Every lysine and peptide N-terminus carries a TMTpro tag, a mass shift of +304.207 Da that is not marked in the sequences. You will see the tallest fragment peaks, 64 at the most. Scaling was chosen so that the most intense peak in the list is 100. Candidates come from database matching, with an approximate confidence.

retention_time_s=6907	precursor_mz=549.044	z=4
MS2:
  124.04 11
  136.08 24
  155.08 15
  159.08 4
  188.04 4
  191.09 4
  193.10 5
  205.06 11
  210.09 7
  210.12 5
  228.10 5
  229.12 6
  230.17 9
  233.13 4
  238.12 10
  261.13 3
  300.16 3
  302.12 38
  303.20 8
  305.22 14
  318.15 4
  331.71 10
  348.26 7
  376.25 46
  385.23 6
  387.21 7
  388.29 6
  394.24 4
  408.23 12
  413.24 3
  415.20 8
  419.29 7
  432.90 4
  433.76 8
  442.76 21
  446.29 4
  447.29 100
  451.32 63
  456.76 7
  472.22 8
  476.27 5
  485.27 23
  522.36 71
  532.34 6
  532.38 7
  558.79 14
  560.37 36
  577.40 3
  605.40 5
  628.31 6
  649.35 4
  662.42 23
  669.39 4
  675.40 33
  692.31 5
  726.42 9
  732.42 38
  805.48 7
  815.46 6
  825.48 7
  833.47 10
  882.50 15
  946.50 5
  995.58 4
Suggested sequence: AALDGTPGM[Oxidation]IGYGM[Oxidation]AK
Certainty: high, 98%
Monoisotopic mass: 2192.1467 Da; Share of listed intensity explained: 74%; Bond coverage: 11 of 15; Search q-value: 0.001; Protein's organism: Mus musculus; Measured neutral mass: 2192.147 Da; Stretches of unproven order: P7-I10, G11-Y12
Labelled peaks: 447.29 b2, 522.36 y2, 451.32 y1, 376.25 b1, 732.42 b5, 302.12 int. PGM[Oxidation], 560.37 b3, 675.40 b4, 136.08 imm Y, 662.42 y4-CH4SO, 882.50 y6-CH4SO, 155.08 int. PG, 305.22 whole tag, 205.06 int. GM[Oxidation], 833.47 b6, 726.42 y4, 415.20 int. PGM[Oxidation]I, 472.22 int. PGM[Oxidation]IG, 419.29 a2, 825.48 y5-CH4SO, 348.26 a1, 532.38 a3, 805.48 a6, 229.12 int. LD, 815.46 b6-H2O, 946.50 y6, 605.40 y3-CH4SO, 233.13 int. M[Oxidation]I-CO, 318.15 int. GM[Oxidation]I, 995.58 y7-CH4SO, 669.39 y3, 159.08 int. GT, 300.16 int. ALD, 261.13 int. M[Oxidation]I

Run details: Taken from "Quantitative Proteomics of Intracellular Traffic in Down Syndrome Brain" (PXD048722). Taxonomy: Mus musculus. Recorded for this sample: strain: Ts65Dn x B6C3F1 offspring; material: cerebral cortex synaptic fraction; extract: Triton-insoluble synaptic fraction. The digest was prepared with trypsin. The peptides were measured on Orbitrap Fusion.